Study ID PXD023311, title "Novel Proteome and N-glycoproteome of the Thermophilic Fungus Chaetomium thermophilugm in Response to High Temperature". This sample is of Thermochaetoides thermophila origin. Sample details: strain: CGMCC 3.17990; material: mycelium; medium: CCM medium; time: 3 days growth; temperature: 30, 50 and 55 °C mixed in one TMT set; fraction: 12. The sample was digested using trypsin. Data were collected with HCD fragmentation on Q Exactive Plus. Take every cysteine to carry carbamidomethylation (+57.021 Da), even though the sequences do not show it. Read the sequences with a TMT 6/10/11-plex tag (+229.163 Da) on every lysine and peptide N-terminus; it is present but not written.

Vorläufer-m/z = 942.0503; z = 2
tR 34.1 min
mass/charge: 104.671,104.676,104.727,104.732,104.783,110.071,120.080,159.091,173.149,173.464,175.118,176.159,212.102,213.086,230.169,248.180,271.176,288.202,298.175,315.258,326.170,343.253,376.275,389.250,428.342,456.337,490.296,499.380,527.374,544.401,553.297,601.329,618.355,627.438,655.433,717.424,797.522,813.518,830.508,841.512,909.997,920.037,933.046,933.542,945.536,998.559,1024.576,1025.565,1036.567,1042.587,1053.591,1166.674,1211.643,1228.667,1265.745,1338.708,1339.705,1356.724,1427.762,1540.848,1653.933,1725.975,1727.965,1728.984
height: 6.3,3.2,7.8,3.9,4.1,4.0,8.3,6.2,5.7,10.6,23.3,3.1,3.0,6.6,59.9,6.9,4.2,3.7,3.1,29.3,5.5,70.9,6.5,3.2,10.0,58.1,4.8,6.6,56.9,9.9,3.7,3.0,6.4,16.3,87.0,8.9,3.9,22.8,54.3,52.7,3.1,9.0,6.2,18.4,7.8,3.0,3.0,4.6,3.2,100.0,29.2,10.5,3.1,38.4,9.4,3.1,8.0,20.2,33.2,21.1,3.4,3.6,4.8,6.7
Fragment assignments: 1042.587 [y9+]; 655.433 [b4+]; 343.253 [b1+]; 230.169 [tag ion]; 456.337 [b2+]; 527.374 [b3+]; 830.508 [y7+]; 841.512 [b5+]; 1228.667 [y10+]; 1427.762 [y12+]; 315.258 [a1+]; 1053.591 [b7+]; 175.118 [y1+]; 813.518 [a5+]; 1540.848 [y13+]; 1356.724 [y11+]; 933.542 [prec-NH3++]; 627.438 [a4+]; 1166.674 [b8+]; 428.342 [a2+]; 1265.745 [b9+]; 717.424 [y6+]; 1339.705 [y11-NH3+]; 945.536 [y8+]; 499.380 [a3+]; 213.086 [internal-PD]; 618.355 [y5+]; 933.046 [prec-H2O++]; 159.091 [W immonium]; 326.170 [internal-PDI]; 490.296 [y4+]; 1025.565 [y9-NH3+]; 271.176 [y2-NH3+]; 553.297 [internal-PDIVQ]; 288.202 [y2+]; 1036.567 [b7-NH3+]; 389.250 [y3+]; 1211.643 [y10-NH3+]; 1338.708 [y11-H2O+]; 601.329 [y5-NH3+]; 1024.576 [y9-H2O+]
Peptide: LLAQWPDIVQTTLR
Confidence in the match: high
Modified residues: only the fixed ones
Chemical formula: C84[13C]4H144N21[15N]O23
Monoisotopic mass: 1882.0879 Da
Precursor error: -1.0 ppm
Organism: Chaetomium thermophilum
Measured neutral mass: 1882.086 Da